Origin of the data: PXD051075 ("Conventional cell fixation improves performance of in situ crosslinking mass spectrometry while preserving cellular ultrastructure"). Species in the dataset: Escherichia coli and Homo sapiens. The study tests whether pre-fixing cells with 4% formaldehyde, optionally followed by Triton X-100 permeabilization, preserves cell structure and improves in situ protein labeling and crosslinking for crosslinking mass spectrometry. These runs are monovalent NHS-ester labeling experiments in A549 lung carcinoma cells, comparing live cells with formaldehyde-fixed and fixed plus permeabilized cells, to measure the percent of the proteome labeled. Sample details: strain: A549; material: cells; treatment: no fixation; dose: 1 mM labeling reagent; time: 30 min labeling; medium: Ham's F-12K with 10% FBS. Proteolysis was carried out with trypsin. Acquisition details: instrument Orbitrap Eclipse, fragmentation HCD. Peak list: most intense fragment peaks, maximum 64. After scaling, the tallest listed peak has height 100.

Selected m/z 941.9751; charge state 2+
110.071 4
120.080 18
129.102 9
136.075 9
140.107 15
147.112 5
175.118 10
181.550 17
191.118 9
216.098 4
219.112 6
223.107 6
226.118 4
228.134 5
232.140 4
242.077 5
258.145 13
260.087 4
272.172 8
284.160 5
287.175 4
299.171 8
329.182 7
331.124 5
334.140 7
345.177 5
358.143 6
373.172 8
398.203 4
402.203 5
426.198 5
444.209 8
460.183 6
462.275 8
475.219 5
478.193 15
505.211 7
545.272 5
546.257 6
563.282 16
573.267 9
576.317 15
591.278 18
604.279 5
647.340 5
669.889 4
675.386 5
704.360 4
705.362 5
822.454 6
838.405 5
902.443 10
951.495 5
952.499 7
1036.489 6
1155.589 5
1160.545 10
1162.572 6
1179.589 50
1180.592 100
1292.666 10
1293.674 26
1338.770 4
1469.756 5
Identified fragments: y1 = 147.112, y3 = 462.275, y4 = 576.317, y5 = 675.386, y6 = 822.454, y7 = 951.495, y9 = 1179.589, y10 = 1292.666, b2 = 219.112, b3 = 334.140, b5 = 478.193, b6 = 591.278, b7 = 704.360, y1-H2O = 129.102, y9-NH3 = 1162.572, b5-H2O = 460.183, b6-H2O = 573.267, a2 = 191.118, a6 = 563.282, int DSG-H2O = 242.077, int SGI = 258.145, int DSG = 260.087, int PME = 358.143, int DSGI = 373.172, int PMEF = 505.211, int PMEFV = 604.279, F immonium = 120.080
Rank 1: AFDSGIIPMEFVNK[Propionyl]MK - 90%
Modifications: propionylation on K14
Monoisotopic mass: 1881.9369 Da
Precursor mass error: -0.7 ppm
Bond coverage: 11 of 15
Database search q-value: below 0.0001
From protein: ATP-citrate synthase (ACLY, P53396)
Protein positions: 949-964
Neutral mass: 1881.936 Da